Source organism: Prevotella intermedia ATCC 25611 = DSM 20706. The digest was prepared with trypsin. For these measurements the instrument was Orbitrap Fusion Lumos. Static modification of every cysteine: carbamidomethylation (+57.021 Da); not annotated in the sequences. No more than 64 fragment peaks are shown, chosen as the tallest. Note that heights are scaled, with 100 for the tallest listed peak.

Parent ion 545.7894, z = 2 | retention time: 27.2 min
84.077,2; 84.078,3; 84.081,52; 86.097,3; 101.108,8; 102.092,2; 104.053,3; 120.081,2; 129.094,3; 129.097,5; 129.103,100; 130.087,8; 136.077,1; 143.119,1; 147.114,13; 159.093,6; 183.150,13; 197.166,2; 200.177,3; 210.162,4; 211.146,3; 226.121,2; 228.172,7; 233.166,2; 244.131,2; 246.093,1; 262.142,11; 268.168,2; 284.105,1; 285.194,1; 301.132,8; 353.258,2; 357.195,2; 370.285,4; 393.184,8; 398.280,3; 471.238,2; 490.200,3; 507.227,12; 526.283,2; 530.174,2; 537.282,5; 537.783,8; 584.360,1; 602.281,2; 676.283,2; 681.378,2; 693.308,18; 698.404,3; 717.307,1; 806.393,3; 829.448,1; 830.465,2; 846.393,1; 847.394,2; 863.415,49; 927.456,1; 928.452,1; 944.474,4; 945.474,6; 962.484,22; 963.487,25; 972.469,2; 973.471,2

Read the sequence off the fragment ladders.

Precursor record: m/z 545.7894 | charge 2+ | neutral mass 1089.564 Da.

Here is the y series, read from the C-terminus and starting from water plus a proton (19.018):
y1 147.114: +128.096 = K
y2 262.142: +115.028 = D
y3 393.184: +131.042 = M
y4 507.227: +114.043 = N
y5 693.308: +186.081 = W
y6 806.393: +113.085 = L/I
y7 863.415: +57.022 = G
y8 962.484: +99.069 = V
MH+ - last y ion: 128.09 = K

The b ladder begins at 1.007 (a proton) and is read from the N-terminus:
b2 228.172: +227.165 = a gap, perhaps K + V
b3 285.194: +57.022 = G
b4 398.280: +113.086 = L/I
b5 584.360: +186.080 = W
b6 698.404: +114.044 = N
b7 829.448: +131.044 = M
b8 944.474: +115.026 = D
Subtracting water and the last b ion from MH+: 128.09 = K

Peptide match KVGIWNMDK; calc. mass 1089.564 Da. The mass differences alone cannot distinguish L from I.

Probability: 99%
Peak assignments: 84.08 -> imm K-17, 86.10 -> imm L/I, 101.11 -> a1, 104.05 -> imm M, 129.10 -> y1-18, 130.09 -> y1-17, 147.11 -> y1, 159.09 -> imm W, 200.18 -> a2, 210.16 -> b2-18, 211.15 -> b2-17, 228.17 -> b2, 244.13 -> y2-18, 246.09 -> int. NM, 262.14 -> y2, 268.17 -> b3-17, 285.19 -> b3, 301.13 -> int. WN, 357.20 -> int. GIW, 370.29 -> a4, 393.18 -> y3, 398.28 -> b4, 471.24 -> int. GIWN, 490.20 -> y4-17, 507.23 -> y4, 537.28 -> prec-17^2+, 584.36 -> b5, 676.28 -> y5-17, 681.38 -> b6-17, 693.31 -> y5, 698.40 -> b6, 806.39 -> y6, 829.45 -> b7, 846.39 -> y7-17, 863.42 -> y7, 927.46 -> b8-17, 928.45 -> b8-17 13C, 944.47 -> b8, 962.48 -> y8, 963.49 -> y8 13C